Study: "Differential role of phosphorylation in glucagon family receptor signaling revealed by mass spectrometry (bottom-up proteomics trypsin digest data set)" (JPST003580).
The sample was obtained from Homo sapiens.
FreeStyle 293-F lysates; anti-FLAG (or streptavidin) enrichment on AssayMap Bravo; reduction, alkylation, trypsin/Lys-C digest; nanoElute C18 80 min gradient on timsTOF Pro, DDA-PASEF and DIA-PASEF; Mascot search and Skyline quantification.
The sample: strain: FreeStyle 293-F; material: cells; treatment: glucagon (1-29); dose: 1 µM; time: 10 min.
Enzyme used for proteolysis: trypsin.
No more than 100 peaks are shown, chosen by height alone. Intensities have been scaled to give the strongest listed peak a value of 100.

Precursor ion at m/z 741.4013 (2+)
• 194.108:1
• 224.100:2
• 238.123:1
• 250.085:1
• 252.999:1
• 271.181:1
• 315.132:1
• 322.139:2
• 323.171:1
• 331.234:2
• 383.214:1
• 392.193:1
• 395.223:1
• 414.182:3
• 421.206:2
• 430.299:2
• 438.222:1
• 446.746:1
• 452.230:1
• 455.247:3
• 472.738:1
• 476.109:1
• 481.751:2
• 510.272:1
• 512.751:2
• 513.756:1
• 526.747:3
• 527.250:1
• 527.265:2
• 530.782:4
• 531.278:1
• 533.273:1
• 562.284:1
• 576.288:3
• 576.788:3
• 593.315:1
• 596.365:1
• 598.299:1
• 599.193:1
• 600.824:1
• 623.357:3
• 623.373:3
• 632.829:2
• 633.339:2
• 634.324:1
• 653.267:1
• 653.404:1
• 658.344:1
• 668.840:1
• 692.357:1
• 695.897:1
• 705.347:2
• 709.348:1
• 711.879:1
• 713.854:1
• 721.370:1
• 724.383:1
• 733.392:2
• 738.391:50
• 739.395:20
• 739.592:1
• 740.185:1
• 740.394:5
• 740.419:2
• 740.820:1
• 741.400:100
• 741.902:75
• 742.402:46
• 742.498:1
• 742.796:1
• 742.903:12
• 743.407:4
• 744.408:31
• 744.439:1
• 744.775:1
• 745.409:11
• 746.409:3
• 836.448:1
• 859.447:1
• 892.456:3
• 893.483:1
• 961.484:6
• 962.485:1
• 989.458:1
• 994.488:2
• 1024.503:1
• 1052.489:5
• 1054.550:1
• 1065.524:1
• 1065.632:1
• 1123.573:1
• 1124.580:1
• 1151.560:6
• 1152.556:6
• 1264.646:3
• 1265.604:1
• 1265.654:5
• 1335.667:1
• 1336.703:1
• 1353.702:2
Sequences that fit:
1) (cam)-RPGAALDPGC(cam)VLAK, 0.35
Peak annotations: [(331.234, "y(3)+"), (414.182, "PGC(cam)V internal"), (430.299, "y(4)+"), (438.222, "b(9)-NH3++"), (510.272, "b(5)+"), (526.747, "b(10)++"), (527.250, "b(10)++ isotope"), (527.265, "PGC(cam)VL internal"), (576.288, "b(11)++"), (576.788, "b(11)++ isotope"), (598.299, "PGC(cam)VLA internal"), (623.357, "b(6)+"), (632.829, "b(12)++"), (721.370, "b(7)-NH3+"), (738.391, "b(7)+"), (739.395, "b(7)+ isotope"), (740.394, "b(7)+ 2nd isotope"), (741.400, "prec++"), (741.902, "prec++ isotope"), (742.402, "prec++ 2nd isotope"), (742.903, "prec++ 3rd isotope"), (744.408, "y(7)+"), (745.409, "y(7)+ isotope"), (746.409, "y(7)+ 2nd isotope"), (859.447, "y(8)+"), (892.456, "b(9)+"), (1024.503, "a(10)+"), (1052.489, "b(10)+"), (1123.573, "a(11)+"), (1124.580, "a(11)+ isotope"), (1151.560, "b(11)+"), (1152.556, "b(11)+ isotope"), (1264.646, "b(12)+"), (1335.667, "b(13)+")]